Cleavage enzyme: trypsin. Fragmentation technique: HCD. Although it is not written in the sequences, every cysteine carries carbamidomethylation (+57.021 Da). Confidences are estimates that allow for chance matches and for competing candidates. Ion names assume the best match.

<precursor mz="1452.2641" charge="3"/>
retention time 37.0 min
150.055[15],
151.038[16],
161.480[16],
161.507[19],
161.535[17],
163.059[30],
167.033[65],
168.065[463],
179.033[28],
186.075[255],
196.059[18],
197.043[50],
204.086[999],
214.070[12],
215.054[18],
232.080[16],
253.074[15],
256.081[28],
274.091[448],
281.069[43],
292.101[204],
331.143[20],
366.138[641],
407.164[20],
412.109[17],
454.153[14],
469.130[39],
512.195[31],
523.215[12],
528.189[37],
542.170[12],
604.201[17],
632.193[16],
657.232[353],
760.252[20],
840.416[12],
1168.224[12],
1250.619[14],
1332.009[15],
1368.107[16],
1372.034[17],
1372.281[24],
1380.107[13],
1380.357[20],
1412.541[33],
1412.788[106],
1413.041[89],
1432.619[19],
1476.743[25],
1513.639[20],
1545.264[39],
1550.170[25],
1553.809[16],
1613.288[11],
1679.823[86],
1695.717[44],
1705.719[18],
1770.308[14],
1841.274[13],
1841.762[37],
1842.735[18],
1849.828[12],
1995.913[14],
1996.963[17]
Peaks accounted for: none made
Ranked matches: unidentified
Observed mass: 4353.770 Da